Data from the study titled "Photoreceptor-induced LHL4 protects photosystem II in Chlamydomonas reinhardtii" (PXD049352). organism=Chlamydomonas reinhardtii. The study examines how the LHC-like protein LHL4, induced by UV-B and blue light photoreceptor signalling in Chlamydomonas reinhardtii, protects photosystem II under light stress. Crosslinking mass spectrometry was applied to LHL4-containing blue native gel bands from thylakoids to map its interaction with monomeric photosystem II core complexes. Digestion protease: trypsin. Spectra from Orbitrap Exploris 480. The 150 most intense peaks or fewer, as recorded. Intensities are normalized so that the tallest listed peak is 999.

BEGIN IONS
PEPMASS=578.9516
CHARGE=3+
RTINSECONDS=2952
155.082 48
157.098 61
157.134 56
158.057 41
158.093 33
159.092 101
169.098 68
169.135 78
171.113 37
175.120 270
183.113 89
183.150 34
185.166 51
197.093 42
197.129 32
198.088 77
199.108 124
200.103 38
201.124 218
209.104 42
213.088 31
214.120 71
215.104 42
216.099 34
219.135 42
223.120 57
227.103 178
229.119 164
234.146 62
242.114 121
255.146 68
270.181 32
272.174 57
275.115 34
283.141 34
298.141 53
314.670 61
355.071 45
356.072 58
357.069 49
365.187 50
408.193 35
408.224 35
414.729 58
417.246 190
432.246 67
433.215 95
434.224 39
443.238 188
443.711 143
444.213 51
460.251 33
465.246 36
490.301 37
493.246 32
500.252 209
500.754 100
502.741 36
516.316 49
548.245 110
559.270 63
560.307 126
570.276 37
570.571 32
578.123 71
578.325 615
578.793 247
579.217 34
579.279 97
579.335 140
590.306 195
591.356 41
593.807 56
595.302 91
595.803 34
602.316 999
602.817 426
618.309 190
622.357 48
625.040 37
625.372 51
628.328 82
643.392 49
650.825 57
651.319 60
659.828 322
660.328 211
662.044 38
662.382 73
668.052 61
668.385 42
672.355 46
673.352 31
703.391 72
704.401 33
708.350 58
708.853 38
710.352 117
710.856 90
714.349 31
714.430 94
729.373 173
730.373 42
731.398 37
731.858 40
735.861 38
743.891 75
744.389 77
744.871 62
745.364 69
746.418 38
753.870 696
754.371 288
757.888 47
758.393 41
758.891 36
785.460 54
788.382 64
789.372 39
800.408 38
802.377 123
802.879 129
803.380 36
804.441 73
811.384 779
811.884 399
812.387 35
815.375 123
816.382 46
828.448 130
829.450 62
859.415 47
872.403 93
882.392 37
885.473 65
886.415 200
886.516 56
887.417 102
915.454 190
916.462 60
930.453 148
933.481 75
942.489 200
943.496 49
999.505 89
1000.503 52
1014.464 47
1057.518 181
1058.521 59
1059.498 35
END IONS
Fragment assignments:
m/z 175.12: y(1)
m/z 272.17: y(2)
m/z 443.24: y(5)
m/z 590.31: y(6)
m/z 703.39: y(7)
m/z 804.44: y(8)
m/z 933.48: y(9)
m/z 602.32: y(11)²⁺
m/z 659.83: y(12)²⁺
m/z 710.35: y(13)²⁺
m/z 753.87: y(14)²⁺
m/z 811.38: y(15)²⁺
m/z 229.12: b(2)
m/z 802.38: b(7)
m/z 158.09: y(1)-NH3
m/z 255.15: y(2)-NH3
m/z 593.81: y(11)-NH3²⁺
m/z 650.83: y(12)-H2O²⁺
m/z 651.32: y(12)-NH3²⁺
m/z 744.87: y(14)-H2O²⁺
m/z 745.36: y(14)-NH3²⁺
m/z 298.14: b(3)-H2O
m/z 201.12: a(2)
m/z 155.08: GP internal
m/z 602.82: y(11)²⁺+i
m/z 660.33: y(12)²⁺+i
m/z 704.40: y(7)+i
m/z 710.86: y(13)²⁺+i
m/z 754.37: y(14)²⁺+i
m/z 803.38: b(7)+i
m/z 811.88: y(15)²⁺+i
m/z 812.39: y(15)²⁺+2i
ID: IDSTDNRETLFGGGPR, 0.99
Chemical formula: C72H115N23O27
Monoisotopic mass: 1733.8333 Da
Precursor error: -0.2 ppm
Explained intensity: 42%
Bonds covered: 12 of 15
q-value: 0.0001
Taxon: Chlamydomonas reinhardtii
Neutral mass: 1733.833 Da
Residues whose order the peaks leave open: N6-R7